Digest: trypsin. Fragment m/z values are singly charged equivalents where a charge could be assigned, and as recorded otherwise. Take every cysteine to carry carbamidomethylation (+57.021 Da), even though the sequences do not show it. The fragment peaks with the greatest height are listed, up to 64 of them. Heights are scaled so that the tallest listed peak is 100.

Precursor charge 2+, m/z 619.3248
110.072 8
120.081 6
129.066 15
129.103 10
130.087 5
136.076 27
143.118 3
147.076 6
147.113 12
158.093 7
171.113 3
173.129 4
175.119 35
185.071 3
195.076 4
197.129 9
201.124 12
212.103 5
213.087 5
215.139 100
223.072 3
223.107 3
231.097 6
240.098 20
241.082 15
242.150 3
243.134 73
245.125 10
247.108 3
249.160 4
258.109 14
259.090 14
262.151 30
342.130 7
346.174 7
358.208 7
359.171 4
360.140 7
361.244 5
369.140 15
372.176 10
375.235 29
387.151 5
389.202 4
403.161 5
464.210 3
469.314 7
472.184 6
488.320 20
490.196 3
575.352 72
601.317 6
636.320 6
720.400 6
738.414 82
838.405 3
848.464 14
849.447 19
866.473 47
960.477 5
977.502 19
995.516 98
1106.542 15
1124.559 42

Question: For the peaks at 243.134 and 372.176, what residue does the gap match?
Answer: Gap: 129.042 | Match: glutamate (E) | Residue mass: 129.043

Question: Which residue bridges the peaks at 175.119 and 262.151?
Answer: The two peaks differ by 87.032; this matches serine (S), residue mass 87.032.

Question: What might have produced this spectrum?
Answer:
* IEEQYSLLSR: 99%

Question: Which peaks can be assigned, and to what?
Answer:
m/z 136.076: imm(Y)
m/z 158.093: y1-NH3
m/z 173.129: SL-CO internal
m/z 175.119: y1
m/z 201.124: SL internal
m/z 215.139: a2
m/z 240.098: EQ-H2O internal
m/z 243.134: b2
m/z 245.125: y2-NH3
m/z 258.109: EQ internal
m/z 262.151: y2
m/z 358.208: y3-NH3
m/z 369.140: EEQ-H2O internal
m/z 372.176: b3
m/z 375.235: y3
m/z 387.151: EEQ internal
m/z 488.320: y4
m/z 575.352: y5
m/z 720.400: y6-H2O
m/z 738.414: y6
m/z 848.464: y7-H2O
m/z 849.447: y7-NH3
m/z 866.473: y7
m/z 977.502: y8-H2O
m/z 995.516: y8
m/z 1106.542: y9-H2O
m/z 1124.559: y9

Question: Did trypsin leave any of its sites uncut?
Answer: Missed sites: 0.

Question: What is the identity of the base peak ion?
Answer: m/z: 215.139 | Ion: a2 | Description: the first 2 residues (IE), charge 1+, minus CO